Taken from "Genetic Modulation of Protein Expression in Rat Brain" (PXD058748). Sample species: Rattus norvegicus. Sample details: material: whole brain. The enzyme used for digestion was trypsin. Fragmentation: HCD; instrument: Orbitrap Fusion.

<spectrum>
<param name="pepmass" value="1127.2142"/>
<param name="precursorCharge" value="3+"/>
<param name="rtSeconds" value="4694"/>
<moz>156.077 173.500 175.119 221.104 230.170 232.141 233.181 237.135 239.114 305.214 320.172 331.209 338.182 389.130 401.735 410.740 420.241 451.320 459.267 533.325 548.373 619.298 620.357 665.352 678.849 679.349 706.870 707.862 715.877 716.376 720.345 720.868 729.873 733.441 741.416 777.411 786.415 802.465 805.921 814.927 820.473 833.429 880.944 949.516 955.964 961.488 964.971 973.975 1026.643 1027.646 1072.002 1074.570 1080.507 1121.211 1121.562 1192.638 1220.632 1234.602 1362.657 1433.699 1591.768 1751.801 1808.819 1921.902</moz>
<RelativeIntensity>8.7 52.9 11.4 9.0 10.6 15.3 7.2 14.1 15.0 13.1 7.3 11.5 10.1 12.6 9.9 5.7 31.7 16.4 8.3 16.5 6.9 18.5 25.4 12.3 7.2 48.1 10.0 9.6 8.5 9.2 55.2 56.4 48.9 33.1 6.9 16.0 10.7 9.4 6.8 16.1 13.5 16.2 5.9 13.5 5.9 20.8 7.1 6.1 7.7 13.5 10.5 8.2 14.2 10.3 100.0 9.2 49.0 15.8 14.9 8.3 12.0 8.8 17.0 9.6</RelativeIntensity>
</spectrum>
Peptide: [TMTpro]-DLSLSEGDVHTLGC[Carbamidomethyl]GTAQC[Carbamidomethyl]LQITC[Carbamidomethyl]QVGR
Confidence: 99%
Precursor mass error: -2.5 ppm; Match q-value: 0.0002; From protein: Integrin subunit alpha V (Itgav, F1LZX9); Precursor neutral mass: 3378.621 Da
What each peak is: 175.119 = y1, 221.104 = int(HT-H2O), 232.141 = y2, 237.135 = int(VH), 239.114 = int(HT), 305.214 = intact tag, 320.172 = int(VHT-H2O), 331.209 = y3, 338.182 = int(VHT), 389.130 = int(SEGD), 420.241 = b1, 459.267 = y4, 533.325 = b2, 619.298 = y5, 620.357 = b3, 679.349 = b10++, 720.345 = y6, 720.868 = b11-H2O++, 729.873 = b11++, 733.441 = b4, 777.411 = b12-H2O++, 786.415 = b12++, 802.465 = b5-H2O, 805.921 = b13-H2O++, 814.927 = b13++, 820.473 = b5, 833.429 = y7, 949.516 = b6, 961.488 = y8, 964.971 = b16-H2O++, 973.975 = b16++, 1072.002 = y19-NH3++, 1074.570 = y9, 1080.507 = y19++, 1121.211 = precursor-H2O+++, 1121.562 = b8, 1192.638 = a9, 1220.632 = b9, 1234.602 = y10, 1362.657 = y11, 1433.699 = y12, 1591.768 = y14, 1751.801 = y15, 1808.819 = y16, 1921.902 = y17